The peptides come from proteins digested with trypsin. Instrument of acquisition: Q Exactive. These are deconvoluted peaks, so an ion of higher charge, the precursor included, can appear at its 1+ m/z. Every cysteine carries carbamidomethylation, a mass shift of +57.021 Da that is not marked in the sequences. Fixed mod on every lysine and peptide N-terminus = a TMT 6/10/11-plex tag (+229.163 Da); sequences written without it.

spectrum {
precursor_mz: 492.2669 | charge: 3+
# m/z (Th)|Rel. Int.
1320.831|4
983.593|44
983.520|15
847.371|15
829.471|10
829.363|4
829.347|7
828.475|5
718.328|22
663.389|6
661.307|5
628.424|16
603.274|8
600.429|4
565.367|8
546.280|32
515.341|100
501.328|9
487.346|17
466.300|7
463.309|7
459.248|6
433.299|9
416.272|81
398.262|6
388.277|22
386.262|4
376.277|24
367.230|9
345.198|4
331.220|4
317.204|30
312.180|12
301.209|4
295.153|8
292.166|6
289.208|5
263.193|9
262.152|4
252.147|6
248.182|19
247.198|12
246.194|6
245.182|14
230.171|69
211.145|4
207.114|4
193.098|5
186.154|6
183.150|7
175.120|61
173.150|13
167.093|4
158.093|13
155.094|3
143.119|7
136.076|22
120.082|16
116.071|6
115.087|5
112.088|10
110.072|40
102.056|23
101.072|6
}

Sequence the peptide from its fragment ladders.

In neutral form, the 3+ precursor at m/z 492.2669 has a mass of 1473.779 Da.

y fragments, read from the C-terminus, starting with one water and one proton (19.018):
y1 175.120: +156.102 = R
y2 312.180: +137.060 = H
y3 459.248: +147.068 = F
y4 546.280: +87.032 = S
y5 661.307: +115.027 = D
y6 718.328: +57.021 = G
y7 847.371: +129.043 = E
The gap from the last y ion to the whole peptide (MH+) is 627.42, which corresponds to an open gap

The b ladder begins at 1.007 (a proton) and is read from the N-terminus:
b1 317.204: +316.197 = S with the terminal +229.16
b2 416.272: +99.068 = V
b3 515.341: +99.069 = V
b4 628.424: +113.083 = L/I

The match is the peptide SVVIEGDSFHR. Its calculated mass is 1473.778 Da. The ladders do not distinguish L from I.

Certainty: almost certain
Peak assignments: {"y1": 175.120, "y2": 312.180, "y3": 459.248, "y4": 546.280, "y5": 661.307, "y6": 718.328, "y7": 847.371, "b1": 317.204, "b2": 416.272, "b3": 515.341, "b4": 628.424, "y1-17": 158.093, "y2-17": 295.153, "y7-18": 829.363, "b2-18": 398.262, "a1": 289.208, "a2": 388.277, "a3": 487.346, "a4": 600.429, "imm(E)": 102.056, "imm(H)": 110.072, "imm(R-17)": 112.088, "imm(F)": 120.082, "whole tag": 230.171}